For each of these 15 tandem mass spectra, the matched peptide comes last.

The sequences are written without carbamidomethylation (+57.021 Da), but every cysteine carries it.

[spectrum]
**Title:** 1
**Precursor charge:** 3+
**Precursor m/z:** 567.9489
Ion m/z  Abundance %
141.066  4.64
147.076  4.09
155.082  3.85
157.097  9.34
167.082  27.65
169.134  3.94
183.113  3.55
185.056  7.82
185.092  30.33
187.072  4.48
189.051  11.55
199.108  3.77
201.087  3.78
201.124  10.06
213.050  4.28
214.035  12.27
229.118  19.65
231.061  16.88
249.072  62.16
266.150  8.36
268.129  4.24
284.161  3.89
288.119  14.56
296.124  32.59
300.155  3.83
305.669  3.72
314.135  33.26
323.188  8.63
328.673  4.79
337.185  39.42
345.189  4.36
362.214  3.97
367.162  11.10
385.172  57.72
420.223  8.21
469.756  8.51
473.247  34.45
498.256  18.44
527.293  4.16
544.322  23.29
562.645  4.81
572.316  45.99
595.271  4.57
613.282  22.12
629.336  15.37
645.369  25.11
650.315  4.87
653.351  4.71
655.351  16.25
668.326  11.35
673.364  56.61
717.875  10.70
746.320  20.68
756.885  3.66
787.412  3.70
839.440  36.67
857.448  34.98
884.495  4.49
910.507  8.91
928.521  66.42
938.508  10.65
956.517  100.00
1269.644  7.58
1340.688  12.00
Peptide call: TRSQVTPSVPSEALDD
Match confidence: 99%
Assignments: 157.097 [int PS-CO] | 167.082 [int PS-H2O] | 183.113 [int VT-H2O] | 185.092 [int PS] | 199.108 [int TP] | 201.087 [int EA] | 201.124 [int VT] | 229.118 [int LD] | 231.061 [y2-H2O] | 249.072 [y2] | 266.150 [int PSV-H2O] | 284.161 [int PSV] | 288.119 [int SEA] | 296.124 [int PSE-H2O] | 300.155 [int ALD] | 314.135 [int PSE] | 328.673 [b6-NH3++] | 337.185 [b6++] | 345.189 [b3] | 385.172 [int PSEA] | 420.223 [b8-H2O++] | 469.756 [b9-H2O++] | 473.247 [b4] | 498.256 [int PSEAL] | 527.293 [b10++] | 544.322 [a5] | 572.316 [b5] | 613.282 [int PSEALD] | 645.369 [a6] | 655.351 [b6-H2O] | 673.364 [b6] | 746.320 [y7] | 839.440 [b8-H2O] | 857.448 [b8] | 928.521 [a9] | 938.508 [b9-H2O] | 956.517 [b9] | 1269.644 [b12] | 1340.688 [b13]

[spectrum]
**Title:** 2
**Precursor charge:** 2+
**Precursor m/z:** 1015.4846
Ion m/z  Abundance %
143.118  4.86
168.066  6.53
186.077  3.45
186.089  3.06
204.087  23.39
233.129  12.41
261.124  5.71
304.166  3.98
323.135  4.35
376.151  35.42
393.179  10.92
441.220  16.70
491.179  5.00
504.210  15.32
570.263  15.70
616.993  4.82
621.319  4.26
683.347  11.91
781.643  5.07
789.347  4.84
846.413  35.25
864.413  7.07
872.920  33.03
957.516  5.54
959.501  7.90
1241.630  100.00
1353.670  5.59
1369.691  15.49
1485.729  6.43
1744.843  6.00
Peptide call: GIDPYDQPNAIYIERHE
Match confidence: 99%
Assignments: 143.118 [a2] | 186.089 [int NA] | 233.129 [int PY-CO] | 261.124 [int PY] | 376.151 [int DPY] | 441.220 [y3] | 491.179 [int DPYD] | 504.210 [int PYDQ] | 570.263 [y4] | 621.319 [y10++] | 683.347 [y5] | 789.347 [b7] | 846.413 [y6] | 864.413 [b15-H2O++] | 872.920 [y14++] | 959.501 [y7] | 1241.630 [y10] | 1369.691 [y11] | 1744.843 [y14]

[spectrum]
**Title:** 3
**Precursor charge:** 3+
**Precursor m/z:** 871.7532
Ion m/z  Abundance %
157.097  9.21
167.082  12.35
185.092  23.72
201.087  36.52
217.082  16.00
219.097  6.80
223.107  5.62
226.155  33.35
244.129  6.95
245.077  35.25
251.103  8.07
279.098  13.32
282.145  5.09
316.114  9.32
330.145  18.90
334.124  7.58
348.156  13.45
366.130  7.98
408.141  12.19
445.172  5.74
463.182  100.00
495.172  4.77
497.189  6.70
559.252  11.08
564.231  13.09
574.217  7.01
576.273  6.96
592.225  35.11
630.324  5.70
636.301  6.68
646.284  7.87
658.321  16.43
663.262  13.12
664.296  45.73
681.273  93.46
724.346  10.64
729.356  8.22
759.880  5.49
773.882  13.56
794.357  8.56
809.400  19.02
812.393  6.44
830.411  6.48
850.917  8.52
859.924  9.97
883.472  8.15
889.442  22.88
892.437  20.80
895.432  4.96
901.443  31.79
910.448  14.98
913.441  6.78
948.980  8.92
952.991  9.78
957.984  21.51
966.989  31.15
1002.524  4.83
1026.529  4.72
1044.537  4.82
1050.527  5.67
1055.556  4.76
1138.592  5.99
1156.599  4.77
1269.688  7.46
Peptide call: KDESGFPKPPSYNVATTLPSYDEA
Match confidence: 99%
Assignments: 157.097 [int PS-CO] | 167.082 [int PS-H2O] | 185.092 [int PS] | 201.087 [y2-H2O] | 217.082 [int ES] | 219.097 [y2] | 223.107 [int SY-CO] | 226.155 [int PK] | 244.129 [b2] | 245.077 [int DE] | 251.103 [int SY] | 279.098 [int YD] | 282.145 [int PPS] | 316.114 [y3-H2O] | 330.145 [int PSY-H2O] | 334.124 [y3] | 348.156 [int PSY] | 366.130 [int SYD] | 408.141 [int YDE] | 463.182 [int PSYD] | 495.172 [int SYDE] | 497.189 [y4] | 559.252 [int PPSYN] | 592.225 [int PSYDE] | 636.301 [a6] | 646.284 [b6-H2O] | 658.321 [b12-H2O++] | 663.262 [y6-H2O] | 664.296 [b6] | 681.273 [y6] | 724.346 [b13++] | 773.882 [b14++] | 794.357 [y7] | 809.400 [b15++] | 850.917 [b16-H2O++] | 859.924 [b16++] | 889.442 [b8] | 901.443 [b17-H2O++] | 910.448 [b17++] | 957.984 [b18-H2O++] | 966.989 [b18++] | 1050.527 [b20-NH3++]

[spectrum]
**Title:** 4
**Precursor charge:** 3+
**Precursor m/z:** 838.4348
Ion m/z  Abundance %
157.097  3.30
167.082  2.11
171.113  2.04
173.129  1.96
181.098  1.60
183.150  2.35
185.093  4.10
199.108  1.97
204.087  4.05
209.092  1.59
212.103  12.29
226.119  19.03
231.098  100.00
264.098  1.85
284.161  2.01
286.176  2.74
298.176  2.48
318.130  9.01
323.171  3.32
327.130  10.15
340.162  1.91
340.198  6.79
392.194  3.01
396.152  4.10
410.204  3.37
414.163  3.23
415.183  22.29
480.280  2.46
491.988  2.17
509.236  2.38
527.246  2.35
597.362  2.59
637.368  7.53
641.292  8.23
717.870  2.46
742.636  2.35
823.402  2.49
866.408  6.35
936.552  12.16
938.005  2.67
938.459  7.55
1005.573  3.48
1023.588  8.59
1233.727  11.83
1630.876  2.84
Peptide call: PNKPTVTVVSPLPNDSINPQPSPD
Match confidence: 90%
Assignments: 157.097 [int SP-CO] | 167.082 [int SP-H2O] | 171.113 [int PT-CO] | 181.098 [int PT-H2O] | 185.093 [int SP] | 199.108 [int PT] | 212.103 [b2] | 226.119 [int PQ] | 231.098 [y2] | 284.161 [int VSP] | 286.176 [int VVS] | 298.176 [int PTV] | 318.130 [y3] | 323.171 [b3-NH3] | 327.130 [int PND] | 340.162 [int NPQ] | 340.198 [b3] | 410.204 [int PQPS] | 414.163 [int PNDS] | 415.183 [y4] | 527.246 [int PNDSI] | 597.362 [int PTVTVV] | 637.368 [b6] | 641.292 [int PNDSIN] | 936.552 [b9] | 1005.573 [b10-H2O] | 1023.588 [b10] | 1233.727 [b12]

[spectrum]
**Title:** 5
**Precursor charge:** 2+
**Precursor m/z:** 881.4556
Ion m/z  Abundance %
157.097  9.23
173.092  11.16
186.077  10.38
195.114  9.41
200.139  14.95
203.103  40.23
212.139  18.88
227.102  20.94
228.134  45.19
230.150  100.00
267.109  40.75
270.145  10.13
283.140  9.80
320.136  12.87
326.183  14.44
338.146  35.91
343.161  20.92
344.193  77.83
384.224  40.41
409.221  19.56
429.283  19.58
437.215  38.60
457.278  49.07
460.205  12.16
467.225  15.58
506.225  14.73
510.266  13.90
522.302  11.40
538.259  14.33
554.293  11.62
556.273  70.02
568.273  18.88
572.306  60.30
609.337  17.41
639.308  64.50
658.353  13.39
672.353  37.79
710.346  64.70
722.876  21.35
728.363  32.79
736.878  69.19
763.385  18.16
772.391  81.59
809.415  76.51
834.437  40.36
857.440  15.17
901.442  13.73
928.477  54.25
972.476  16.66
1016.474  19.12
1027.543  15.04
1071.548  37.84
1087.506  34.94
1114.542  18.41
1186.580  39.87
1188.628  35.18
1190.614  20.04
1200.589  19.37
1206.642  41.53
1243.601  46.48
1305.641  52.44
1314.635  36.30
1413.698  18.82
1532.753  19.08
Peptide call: TKNLDYVATSIHEAVT
Match confidence: 99%
Assignments: 173.092 [int AT] | 200.139 [int NL-CO] | 212.139 [b2-H2O] | 228.134 [int NL] | 230.150 [b2] | 267.109 [int HE] | 320.136 [int HEA-H2O] | 326.183 [b3-H2O] | 338.146 [int HEA] | 343.161 [int NLD] | 344.193 [b3] | 429.283 [a4] | 437.215 [int HEAV] | 457.278 [b4] | 467.225 [int SIHE] | 506.225 [int NLDY] | 538.259 [y5-H2O] | 554.293 [b5-H2O] | 556.273 [y5] | 572.306 [b5] | 672.353 [b12++] | 728.363 [b13-NH3++] | 736.878 [b13++] | 763.385 [b14-H2O++] | 772.391 [b14++] | 834.437 [b7] | 857.440 [y8] | 928.477 [y9] | 1027.543 [y10] | 1188.628 [b11-H2O] | 1190.614 [y11] | 1206.642 [b11] | 1305.641 [y12] | 1532.753 [y14]

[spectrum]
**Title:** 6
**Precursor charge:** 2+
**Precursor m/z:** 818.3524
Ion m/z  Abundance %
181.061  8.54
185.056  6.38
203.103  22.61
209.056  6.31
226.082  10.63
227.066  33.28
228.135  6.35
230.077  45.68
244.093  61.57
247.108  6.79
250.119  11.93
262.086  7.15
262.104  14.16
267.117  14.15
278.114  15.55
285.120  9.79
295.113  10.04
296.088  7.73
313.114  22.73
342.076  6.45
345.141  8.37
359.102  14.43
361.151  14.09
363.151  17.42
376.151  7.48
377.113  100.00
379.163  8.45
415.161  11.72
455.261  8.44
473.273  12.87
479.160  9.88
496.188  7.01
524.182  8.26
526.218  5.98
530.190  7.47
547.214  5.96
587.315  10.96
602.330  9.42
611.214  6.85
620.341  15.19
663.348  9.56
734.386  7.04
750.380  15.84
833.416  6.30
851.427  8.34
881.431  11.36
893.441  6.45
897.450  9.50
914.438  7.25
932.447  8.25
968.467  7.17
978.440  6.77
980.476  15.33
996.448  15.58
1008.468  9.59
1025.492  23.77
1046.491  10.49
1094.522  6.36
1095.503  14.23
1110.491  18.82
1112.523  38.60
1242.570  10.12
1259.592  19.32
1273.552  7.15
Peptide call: DNM(ox)FSGSKINYTEN
Match confidence: 99%
Assignments: 228.135 [int IN] | 230.077 [b2] | 244.093 [y2-H2O] | 250.119 [int NY-CO] | 262.086 [int NM(ox)] | 262.104 [y2] | 267.117 [int M(ox)F-CO] | 278.114 [int NY] | 295.113 [int M(ox)F] | 313.114 [b3-CH4SO] | 345.141 [y3-H2O] | 359.102 [b3-H2O] | 361.151 [int NYT-H2O] | 363.151 [y3] | 377.113 [b3] | 379.163 [int NYT] | 496.188 [a4] | 524.182 [b4] | 526.218 [y4] | 547.214 [b5-CH4SO] | 611.214 [b5] | 881.431 [y7] | 932.447 [b9-CH4SO] | 968.467 [y8] | 978.440 [b9-H2O] | 996.448 [b9] | 1008.468 [y9-NH3] | 1025.492 [y9] | 1046.491 [b10-CH4SO] | 1094.522 [y10-H2O] | 1095.503 [y10-NH3] | 1110.491 [b10] | 1112.523 [y10] | 1242.570 [y11-NH3] | 1259.592 [y11] | 1273.552 [b11]

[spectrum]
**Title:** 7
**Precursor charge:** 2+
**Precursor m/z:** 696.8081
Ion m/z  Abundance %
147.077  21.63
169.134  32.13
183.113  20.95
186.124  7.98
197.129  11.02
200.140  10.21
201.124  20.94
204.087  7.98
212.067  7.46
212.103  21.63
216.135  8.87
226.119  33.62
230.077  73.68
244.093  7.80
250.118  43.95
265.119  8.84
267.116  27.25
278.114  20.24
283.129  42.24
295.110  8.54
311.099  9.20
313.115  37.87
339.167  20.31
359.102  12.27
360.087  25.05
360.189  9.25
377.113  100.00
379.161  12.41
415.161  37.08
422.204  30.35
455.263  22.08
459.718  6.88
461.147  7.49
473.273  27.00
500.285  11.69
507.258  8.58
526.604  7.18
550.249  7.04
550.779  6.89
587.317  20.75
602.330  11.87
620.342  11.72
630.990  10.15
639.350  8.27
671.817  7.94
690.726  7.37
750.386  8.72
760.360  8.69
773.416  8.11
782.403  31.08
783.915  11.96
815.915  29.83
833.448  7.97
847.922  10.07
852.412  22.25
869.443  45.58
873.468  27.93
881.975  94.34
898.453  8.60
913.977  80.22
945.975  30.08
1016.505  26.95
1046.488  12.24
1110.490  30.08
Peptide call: DNM(ox)FSGSKINYT
Match confidence: 90%
Assignments: 212.067 [b2-H2O] | 230.077 [b2] | 265.119 [y2-H2O] | 283.129 [y2] | 313.115 [b3-CH4SO] | 359.102 [b3-H2O] | 360.087 [b3-NH3] | 360.189 [int SGSK] | 377.113 [b3] | 379.161 [y3-H2O] | 620.342 [y5-H2O] | 782.403 [y7] | 852.412 [y8-NH3] | 869.443 [y8] | 1016.505 [y9] | 1046.488 [b10-CH4SO] | 1110.490 [b10]

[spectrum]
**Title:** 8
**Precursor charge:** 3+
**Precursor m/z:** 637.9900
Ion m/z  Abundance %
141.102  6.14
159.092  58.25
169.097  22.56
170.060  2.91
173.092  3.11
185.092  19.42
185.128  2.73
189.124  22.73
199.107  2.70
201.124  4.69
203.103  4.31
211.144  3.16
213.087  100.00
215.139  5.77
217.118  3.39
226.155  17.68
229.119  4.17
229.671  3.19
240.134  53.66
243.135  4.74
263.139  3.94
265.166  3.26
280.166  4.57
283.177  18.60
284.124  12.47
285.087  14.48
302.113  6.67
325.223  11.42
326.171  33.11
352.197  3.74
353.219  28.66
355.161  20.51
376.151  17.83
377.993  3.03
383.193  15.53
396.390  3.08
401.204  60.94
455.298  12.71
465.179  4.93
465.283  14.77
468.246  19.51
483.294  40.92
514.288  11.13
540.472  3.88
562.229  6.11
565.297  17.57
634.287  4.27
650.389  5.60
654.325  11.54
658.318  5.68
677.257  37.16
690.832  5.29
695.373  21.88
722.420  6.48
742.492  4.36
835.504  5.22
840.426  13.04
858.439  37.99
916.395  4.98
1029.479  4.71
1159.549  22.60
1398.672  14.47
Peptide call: GPKSIPDYWDPAALPDLG
Match confidence: 90%
Assignments: 159.092 [Imm-W] | 189.124 [y2] | 240.134 [int PAA] | 265.166 [b3-H2O] | 283.177 [b3] | 284.124 [int DPA] | 326.171 [int IPD] | 352.197 [b4-H2O] | 353.219 [int PAAL] | 355.161 [int DPAA] | 376.151 [int PDY] | 383.193 [y4-H2O] | 401.204 [y4] | 455.298 [a5] | 465.179 [int DYW] | 465.283 [b5-H2O] | 483.294 [b5] | 514.288 [y5] | 562.229 [int PDYW] | 565.297 [int PAALPD] | 677.257 [int PDYWD] | 690.832 [b13-H2O++] | 695.373 [b7] | 840.426 [b8-H2O] | 858.439 [b8] | 1159.549 [b10] | 1398.672 [b13]

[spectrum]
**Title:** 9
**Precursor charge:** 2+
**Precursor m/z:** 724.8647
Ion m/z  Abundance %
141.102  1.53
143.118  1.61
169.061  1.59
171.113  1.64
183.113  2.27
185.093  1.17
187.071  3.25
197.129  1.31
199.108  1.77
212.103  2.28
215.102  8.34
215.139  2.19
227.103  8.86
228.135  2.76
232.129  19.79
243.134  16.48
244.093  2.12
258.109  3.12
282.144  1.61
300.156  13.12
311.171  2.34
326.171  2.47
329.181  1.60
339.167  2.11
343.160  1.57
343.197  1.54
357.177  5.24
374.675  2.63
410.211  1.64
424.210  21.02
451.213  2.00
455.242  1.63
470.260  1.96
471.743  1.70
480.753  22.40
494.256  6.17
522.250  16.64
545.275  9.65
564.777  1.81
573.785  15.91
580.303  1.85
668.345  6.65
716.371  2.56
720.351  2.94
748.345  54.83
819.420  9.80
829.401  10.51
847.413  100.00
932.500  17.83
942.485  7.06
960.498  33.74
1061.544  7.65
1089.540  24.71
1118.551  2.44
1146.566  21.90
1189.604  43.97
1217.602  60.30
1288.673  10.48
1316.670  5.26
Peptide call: RYMAPEVLEGAVN
Match confidence: 99%
Assignments: 143.118 [int AV-CO] | 169.061 [int EG-H2O] | 171.113 [int AV] | 187.071 [int EG] | 199.108 [int PE-CO] | 215.102 [y2-NH3] | 215.139 [int LE-CO] | 227.103 [int PE] | 228.135 [int GAV] | 232.129 [y2] | 243.134 [int LE] | 258.109 [int EGA] | 282.144 [int LEG-H2O] | 300.156 [int LEG] | 326.171 [int PEV] | 343.160 [y4-NH3] | 357.177 [int EGAV] | 374.675 [b6++] | 424.210 [b7++] | 451.213 [b3] | 471.743 [b8-H2O++] | 480.753 [b8++] | 494.256 [a4] | 522.250 [b4] | 545.275 [b9++] | 564.777 [b10-H2O++] | 573.785 [b10++] | 720.351 [a6] | 748.345 [b6] | 819.420 [a7] | 829.401 [b7-H2O] | 847.413 [b7] | 932.500 [a8] | 942.485 [b8-H2O] | 960.498 [b8] | 1061.544 [a9] | 1089.540 [b9] | 1146.566 [b10] | 1189.604 [a11] | 1217.602 [b11] | 1288.673 [a12] | 1316.670 [b12]

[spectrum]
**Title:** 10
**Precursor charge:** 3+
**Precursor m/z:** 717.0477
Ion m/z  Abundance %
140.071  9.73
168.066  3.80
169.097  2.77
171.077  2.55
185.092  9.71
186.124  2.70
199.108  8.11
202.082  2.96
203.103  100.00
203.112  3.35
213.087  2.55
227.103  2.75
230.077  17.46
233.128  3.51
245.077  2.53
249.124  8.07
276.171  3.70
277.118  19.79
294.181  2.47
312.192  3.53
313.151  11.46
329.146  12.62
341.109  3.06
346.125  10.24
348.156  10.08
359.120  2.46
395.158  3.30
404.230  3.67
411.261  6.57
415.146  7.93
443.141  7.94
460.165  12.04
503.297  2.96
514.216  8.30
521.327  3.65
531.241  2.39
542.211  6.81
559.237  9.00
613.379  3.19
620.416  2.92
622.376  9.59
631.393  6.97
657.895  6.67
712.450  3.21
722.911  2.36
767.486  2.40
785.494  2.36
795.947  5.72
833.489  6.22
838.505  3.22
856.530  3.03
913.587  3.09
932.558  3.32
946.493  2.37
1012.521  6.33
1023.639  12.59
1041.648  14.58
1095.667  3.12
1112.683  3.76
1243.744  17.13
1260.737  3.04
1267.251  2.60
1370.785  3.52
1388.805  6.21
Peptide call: TEDNVFEAPTLVKVFKQPS
Match confidence: 90%
Assignments: 169.097 [int AP] | 185.092 [y2-H2O] | 199.108 [int PT] | 202.082 [int DN-CO] | 203.103 [y2] | 213.087 [b2-H2O] | 230.077 [int DN] | 245.077 [int ED] | 249.124 [int FE-CO] | 276.171 [int FK] | 277.118 [int FE] | 294.181 [int PTL-H2O] | 312.192 [int PTL] | 313.151 [y3-H2O] | 329.146 [int DNV] | 341.109 [int EDN-H2O] | 346.125 [b3] | 348.156 [int FEA] | 359.120 [int EDN] | 404.230 [int FKQ] | 411.261 [int PTLV] | 443.141 [b4-NH3] | 460.165 [b4] | 503.297 [int VFKQ] | 531.241 [a5] | 542.211 [b5-NH3] | 559.237 [b5] | 622.376 [y11++] | 657.895 [y12++] | 795.947 [y14++] | 833.489 [y7] | 932.558 [y8] | 1243.744 [y11]

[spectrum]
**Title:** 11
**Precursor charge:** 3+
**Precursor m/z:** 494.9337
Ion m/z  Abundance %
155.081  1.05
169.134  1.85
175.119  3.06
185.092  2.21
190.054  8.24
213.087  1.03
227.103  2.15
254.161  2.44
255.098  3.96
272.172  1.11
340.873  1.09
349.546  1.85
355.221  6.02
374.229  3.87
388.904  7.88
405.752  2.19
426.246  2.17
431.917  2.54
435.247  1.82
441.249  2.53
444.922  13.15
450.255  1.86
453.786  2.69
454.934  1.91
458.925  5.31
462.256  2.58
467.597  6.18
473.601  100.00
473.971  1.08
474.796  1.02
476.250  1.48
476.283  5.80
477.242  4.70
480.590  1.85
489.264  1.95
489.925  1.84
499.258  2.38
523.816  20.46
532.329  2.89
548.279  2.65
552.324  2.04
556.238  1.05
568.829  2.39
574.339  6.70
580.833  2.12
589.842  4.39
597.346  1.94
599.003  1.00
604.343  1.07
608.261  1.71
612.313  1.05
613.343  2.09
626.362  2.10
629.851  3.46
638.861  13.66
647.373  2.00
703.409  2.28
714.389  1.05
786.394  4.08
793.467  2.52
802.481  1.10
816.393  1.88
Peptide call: (ac)-M(ox)ETPRPVVSRRP
Match confidence: 90%
Assignments: 190.054 [b1] | 254.161 [y2-H2O] | 255.098 [b2-CH4SO] | 272.172 [y2] | 355.221 [y9+++] | 388.904 [y10+++] | 405.752 [y7++] | 431.917 [y11+++] | 473.601 [p-CH4SO+++] | 474.796 [y8-H2O++] | 489.264 [p-NH3+++] | 523.816 [y9-NH3++] | 532.329 [y9++] | 574.339 [y10-NH3++] | 597.346 [y5-NH3] | 638.861 [y11-NH3++] | 647.373 [y11++] | 793.467 [y7-NH3]

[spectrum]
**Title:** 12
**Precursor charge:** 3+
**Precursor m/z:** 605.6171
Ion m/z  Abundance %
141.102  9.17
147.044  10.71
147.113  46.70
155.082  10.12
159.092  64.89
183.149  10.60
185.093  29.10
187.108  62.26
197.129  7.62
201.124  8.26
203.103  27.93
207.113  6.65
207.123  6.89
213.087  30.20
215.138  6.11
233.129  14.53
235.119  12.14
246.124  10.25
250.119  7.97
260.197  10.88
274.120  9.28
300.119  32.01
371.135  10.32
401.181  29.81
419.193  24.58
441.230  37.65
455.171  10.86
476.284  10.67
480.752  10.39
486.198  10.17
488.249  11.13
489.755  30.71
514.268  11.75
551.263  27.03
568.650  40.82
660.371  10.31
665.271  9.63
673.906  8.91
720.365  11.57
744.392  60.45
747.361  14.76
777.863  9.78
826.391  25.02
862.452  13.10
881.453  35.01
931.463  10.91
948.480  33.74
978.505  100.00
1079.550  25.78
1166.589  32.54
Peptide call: YPDSWSTPHSYFSLK
Match confidence: 99%
Assignments: 147.113 [y1] | 159.092 [Imm-W] | 185.093 [int PD-CO] | 201.124 [int SL] | 207.123 [int PH-CO] | 213.087 [int PD] | 233.129 [a2] | 235.119 [int PH] | 246.124 [int SW-CO] | 260.197 [y2] | 274.120 [int SW] | 300.119 [int PDS] | 441.230 [y7++] | 476.284 [y4-H2O] | 480.752 [y8-H2O++] | 486.198 [int PDSW] | 489.755 [y8++] | 551.263 [y14+++] | 744.392 [y6] | 777.863 [y13++] | 826.391 [y14++] | 881.453 [y7] | 978.505 [y8] | 1079.550 [y9] | 1166.589 [y10]

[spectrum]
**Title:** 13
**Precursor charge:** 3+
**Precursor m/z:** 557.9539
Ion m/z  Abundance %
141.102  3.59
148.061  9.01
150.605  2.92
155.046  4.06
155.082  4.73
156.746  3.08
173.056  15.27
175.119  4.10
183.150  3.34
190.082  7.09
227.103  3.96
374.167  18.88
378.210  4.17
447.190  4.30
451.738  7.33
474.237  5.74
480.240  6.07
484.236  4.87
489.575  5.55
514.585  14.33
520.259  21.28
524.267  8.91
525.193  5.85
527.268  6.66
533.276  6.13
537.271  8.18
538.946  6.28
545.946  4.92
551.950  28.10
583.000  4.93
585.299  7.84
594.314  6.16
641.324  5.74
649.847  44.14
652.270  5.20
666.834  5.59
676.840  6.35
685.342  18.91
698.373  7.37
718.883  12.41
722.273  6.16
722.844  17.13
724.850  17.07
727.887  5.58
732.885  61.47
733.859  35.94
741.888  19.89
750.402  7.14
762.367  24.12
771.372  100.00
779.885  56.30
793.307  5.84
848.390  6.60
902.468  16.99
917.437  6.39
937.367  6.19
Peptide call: LPEREYERPKPSNG
Match confidence: 99%
Assignments: 173.056 [y2-NH3] | 183.150 [a2] | 190.082 [y2] | 227.103 [int PE] | 374.167 [y4] | 378.210 [y7++] | 520.259 [y13+++] | 524.267 [y9++] | 537.271 [b8++] | 551.950 [p-H2O+++] | 649.847 [b10++] | 666.834 [y11++] | 698.373 [b11++] | 722.844 [y12-NH3++] | 732.885 [b12-H2O++] | 741.888 [b12++] | 771.372 [b6-NH3] | 779.885 [y13++] | 917.437 [b7]

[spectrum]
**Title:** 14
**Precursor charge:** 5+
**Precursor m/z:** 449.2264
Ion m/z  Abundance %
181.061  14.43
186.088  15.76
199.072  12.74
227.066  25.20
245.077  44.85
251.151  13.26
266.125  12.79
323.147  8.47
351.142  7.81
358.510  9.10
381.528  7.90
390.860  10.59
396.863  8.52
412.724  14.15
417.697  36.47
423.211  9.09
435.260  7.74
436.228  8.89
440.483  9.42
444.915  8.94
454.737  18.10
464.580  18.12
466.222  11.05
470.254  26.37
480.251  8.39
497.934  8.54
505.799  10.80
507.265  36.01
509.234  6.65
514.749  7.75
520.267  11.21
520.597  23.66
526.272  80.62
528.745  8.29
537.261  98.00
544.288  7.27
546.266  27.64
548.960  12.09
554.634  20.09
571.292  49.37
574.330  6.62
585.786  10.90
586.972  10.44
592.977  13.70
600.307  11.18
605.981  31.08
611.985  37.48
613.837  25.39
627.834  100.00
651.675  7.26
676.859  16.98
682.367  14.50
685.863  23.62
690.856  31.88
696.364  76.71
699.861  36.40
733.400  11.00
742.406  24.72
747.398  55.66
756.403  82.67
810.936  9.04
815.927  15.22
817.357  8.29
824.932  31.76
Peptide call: EKEDRRYNPPIIHQGFQD
Match confidence: 90%
Assignments: 245.077 [y2-NH3] | 323.147 [int HQG] | 396.863 [b9+++] | 436.228 [int IHQG] | 537.261 [b8-H2O++] | 546.266 [b8++] | 585.786 [b9-H2O++] | 592.977 [b14+++] | 611.985 [b15+++] | 690.856 [b11-H2O++] | 699.861 [b11++] | 747.398 [b12-H2O++] | 756.403 [b12++] | 815.927 [b13-H2O++] | 824.932 [b13++]

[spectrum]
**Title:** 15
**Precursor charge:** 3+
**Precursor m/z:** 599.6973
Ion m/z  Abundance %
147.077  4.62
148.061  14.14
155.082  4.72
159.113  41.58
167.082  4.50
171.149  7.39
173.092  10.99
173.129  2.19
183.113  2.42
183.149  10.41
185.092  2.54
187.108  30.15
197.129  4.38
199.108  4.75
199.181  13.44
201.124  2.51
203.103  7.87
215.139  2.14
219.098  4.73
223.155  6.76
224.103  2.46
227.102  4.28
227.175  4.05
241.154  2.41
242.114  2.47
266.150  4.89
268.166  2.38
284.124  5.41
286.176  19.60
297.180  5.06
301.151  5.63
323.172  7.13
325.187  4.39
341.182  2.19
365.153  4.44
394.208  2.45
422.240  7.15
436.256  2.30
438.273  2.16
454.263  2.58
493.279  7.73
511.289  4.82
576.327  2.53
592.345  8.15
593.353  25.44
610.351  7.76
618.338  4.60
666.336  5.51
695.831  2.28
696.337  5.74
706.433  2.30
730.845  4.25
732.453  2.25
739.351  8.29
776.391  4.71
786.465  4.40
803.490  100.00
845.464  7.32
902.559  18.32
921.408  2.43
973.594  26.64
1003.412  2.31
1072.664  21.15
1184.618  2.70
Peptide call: SVVVGPSVVAVPLPLHRA
Match confidence: 90%
Assignments: 155.082 [int GP] | 159.113 [a2] | 167.082 [int PS-H2O] | 185.092 [int PS] | 187.108 [b2] | 197.129 [int VP] | 224.103 [int GPS-H2O] | 242.114 [int GPS] | 268.166 [b3-H2O] | 286.176 [b3] | 297.180 [y5++] | 341.182 [int VGPS] | 454.263 [int PSVVA] | 576.327 [y5-NH3] | 593.353 [y5] | 706.433 [y6] | 786.465 [y7-NH3] | 803.490 [y7] | 902.559 [y8] | 973.594 [y9] | 1072.664 [y10]

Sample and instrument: The study identifies MHC class II peptides from Francisella tularensis presented by mouse bone marrow-derived dendritic cells infected with the LVS strain or its dsbA deletion mutant, with lipopolysaccharide-stimulated uninfected cells as controls. It also compares the proteomes of in vitro cultured LVS and LVS dsbA mutant bacteria by label-free quantitation. Data were acquired on peptides that had not been treated with a protease. These spectra were measured on Q Exactive.